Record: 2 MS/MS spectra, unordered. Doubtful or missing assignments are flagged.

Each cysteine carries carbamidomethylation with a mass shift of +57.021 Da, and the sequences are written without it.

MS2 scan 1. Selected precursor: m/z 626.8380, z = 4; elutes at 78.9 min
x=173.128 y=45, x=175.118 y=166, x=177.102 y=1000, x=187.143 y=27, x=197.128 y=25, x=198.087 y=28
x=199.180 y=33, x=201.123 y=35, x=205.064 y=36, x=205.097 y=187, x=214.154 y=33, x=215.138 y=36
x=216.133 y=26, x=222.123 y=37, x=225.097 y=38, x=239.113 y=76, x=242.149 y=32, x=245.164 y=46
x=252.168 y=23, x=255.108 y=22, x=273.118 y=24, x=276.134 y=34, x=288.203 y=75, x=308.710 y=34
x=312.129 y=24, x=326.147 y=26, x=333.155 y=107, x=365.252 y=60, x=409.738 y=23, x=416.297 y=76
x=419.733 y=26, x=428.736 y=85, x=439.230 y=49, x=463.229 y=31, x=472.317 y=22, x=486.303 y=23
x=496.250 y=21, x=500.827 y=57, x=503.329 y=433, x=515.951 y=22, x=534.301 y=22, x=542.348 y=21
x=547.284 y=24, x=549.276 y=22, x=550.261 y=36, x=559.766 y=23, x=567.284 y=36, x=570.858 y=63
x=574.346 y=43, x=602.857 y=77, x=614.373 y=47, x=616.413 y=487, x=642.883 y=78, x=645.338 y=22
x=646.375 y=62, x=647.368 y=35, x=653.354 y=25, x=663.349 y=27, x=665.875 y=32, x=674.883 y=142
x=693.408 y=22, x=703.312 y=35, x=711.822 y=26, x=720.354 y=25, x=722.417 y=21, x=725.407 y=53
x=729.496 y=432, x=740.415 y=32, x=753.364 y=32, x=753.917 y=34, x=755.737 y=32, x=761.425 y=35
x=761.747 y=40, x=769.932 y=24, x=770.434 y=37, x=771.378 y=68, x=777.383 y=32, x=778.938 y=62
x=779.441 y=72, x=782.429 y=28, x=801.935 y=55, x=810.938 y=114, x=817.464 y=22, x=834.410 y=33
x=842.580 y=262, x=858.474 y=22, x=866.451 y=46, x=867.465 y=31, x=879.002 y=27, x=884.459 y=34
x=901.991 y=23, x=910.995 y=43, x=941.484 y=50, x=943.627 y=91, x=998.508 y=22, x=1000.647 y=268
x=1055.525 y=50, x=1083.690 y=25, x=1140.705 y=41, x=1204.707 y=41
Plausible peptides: {"GFQLTHSLGGGTGSGM[Oxidation]GTLLISKIR": "50%", "GFQLTHSLGGGTGSGM[Oxidation]GTLLLSKIR": "50%"}
The sequence fits with Ile and with Leu.
Observed mass: 2503.323 Da
Interpreted peaks for the leading candidate: 173.128 [internal-SL-CO], 175.118 [y1], 177.102 [a2], 187.143 [internal-LT-CO], 197.128 [internal-LT-H2O], 201.123 [internal-SL], 205.064 [internal-GM[Oxidation]], 205.097 [b2], 214.154 [internal-QL-CO], 215.138 [internal-LT], 216.133 [internal-SK], 225.097 [internal-HS], 239.113 [internal-TH], 242.149 [internal-QL], 252.168 [y4^2+], 273.118 [internal-GGGT], 276.134 [internal-FQ], 288.203 [y2], 308.710 [y5^2+], 326.147 [internal-THS], 333.155 [b3], 365.252 [y6^2+], 416.297 [y3], 439.230 [internal-LTHS], 472.317 [y8^2+], 486.303 [y4-NH3], 500.827 [y9^2+], 503.329 [y4], 542.348 [y10-CH4SO^2+], 547.284 [b5], 570.858 [y11-CH4SO^2+], 574.346 [y10^2+], 602.857 [y11^2+], 614.373 [y12-CH4SO^2+], 616.413 [y5], 642.883 [y13-CH4SO^2+], 646.375 [y12^2+], 653.354 [y20^3+], 665.875 [y13-H2O^2+], 674.883 [y13^2+], 693.408 [y14-CH4SO^2+], 725.407 [y14^2+], 729.496 [y6], 753.364 [b7-H2O], 753.917 [y15^2+], 771.378 [b7], 778.938 [y17-CH4SO^2+], 779.441 [y17-CH4SO^2+ isotope], 782.429 [y16^2+], 801.935 [y17-H2O^2+], 810.938 [y17^2+], 842.580 [y7], 858.474 [y18-H2O^2+], 866.451 [b8-H2O], 879.002 [y19-CH4SO^2+], 884.459 [b8], 901.991 [y19-H2O^2+], 910.995 [y19^2+], 941.484 [b9], 943.627 [y8], 998.508 [b10], 1000.647 [y9], 1055.525 [b11], 1083.690 [y10-CH4SO], 1140.705 [y11-CH4SO], 1204.707 [y11]

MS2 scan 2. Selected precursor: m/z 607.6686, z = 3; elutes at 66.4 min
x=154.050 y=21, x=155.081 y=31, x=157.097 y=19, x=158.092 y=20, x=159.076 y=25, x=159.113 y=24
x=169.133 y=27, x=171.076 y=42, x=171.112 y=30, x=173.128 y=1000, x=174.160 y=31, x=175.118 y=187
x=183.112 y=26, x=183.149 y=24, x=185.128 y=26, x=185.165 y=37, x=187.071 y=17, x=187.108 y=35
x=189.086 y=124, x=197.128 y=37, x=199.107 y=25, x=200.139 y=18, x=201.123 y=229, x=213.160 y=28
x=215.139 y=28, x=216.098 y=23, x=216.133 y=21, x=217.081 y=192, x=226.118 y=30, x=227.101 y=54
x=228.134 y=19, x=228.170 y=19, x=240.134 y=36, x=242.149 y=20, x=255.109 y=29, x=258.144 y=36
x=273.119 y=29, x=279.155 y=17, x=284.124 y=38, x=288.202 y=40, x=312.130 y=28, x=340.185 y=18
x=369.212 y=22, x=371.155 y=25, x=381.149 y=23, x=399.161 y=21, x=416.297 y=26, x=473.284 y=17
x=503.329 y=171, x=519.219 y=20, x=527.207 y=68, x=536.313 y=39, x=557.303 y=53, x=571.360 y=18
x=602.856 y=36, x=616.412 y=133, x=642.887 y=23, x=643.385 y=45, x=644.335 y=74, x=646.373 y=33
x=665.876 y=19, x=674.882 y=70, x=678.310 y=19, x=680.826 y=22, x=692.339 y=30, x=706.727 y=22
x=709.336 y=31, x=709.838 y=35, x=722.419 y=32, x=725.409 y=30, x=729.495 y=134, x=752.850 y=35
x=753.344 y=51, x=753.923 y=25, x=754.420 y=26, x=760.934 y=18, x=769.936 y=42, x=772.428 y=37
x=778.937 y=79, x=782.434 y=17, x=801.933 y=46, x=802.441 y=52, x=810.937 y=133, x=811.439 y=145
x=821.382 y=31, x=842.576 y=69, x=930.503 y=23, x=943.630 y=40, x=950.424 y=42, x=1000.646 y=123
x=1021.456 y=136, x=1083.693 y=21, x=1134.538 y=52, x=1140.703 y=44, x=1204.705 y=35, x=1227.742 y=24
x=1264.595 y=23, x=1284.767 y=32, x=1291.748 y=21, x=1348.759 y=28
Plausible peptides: {"SLGGGTGSGM[Oxidation]GTLLISKIR": "50%", "SLGGGTGSGM[Oxidation]GTLLLSKIR": "50%"}
The sequence fits with Ile and with Leu.
Observed mass: 1819.984 Da
Interpreted peaks for the leading candidate: 158.092 [y1-NH3], 159.076 [internal-GT], 171.112 [internal-LG], 173.128 [a2], 175.118 [y1], 183.112 [b2-H2O], 197.128 [internal-TL-H2O], 200.139 [y3-NH3^2+], 201.123 [b2], 215.139 [internal-TL], 216.098 [internal-GGT], 216.133 [internal-SK], 228.134 [internal-LGG], 240.134 [b3-H2O], 258.144 [b3], 273.119 [internal-GGGT], 288.202 [y2], 416.297 [y3], 503.329 [y4], 602.856 [y11^2+], 616.412 [y5], 642.887 [y13-CH4SO^2+], 646.373 [y12^2+], 665.876 [y13-H2O^2+], 674.882 [y13^2+], 725.409 [y14^2+], 729.495 [y6], 753.923 [y15^2+], 754.420 [y15^2+ isotope], 778.937 [y17-CH4SO^2+], 782.434 [y16^2+], 801.933 [y17-H2O^2+], 802.441 [y17-H2O^2+ isotope], 810.937 [y17^2+], 811.439 [y17^2+ isotope], 842.576 [y7], 943.630 [y8], 1000.646 [y9], 1083.693 [y10-CH4SO], 1140.703 [y11-CH4SO], 1204.705 [y11], 1227.742 [y12-CH4SO], 1284.767 [y13-CH4SO], 1291.748 [y12], 1348.759 [y13]

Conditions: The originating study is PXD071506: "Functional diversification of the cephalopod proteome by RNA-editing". Species listed for the study: Homo sapiens and Doryteuthis pealeii. Proteins were proteolysed with trypsin. Spectra from Orbitrap Exploris 480, fragmentation method HCD.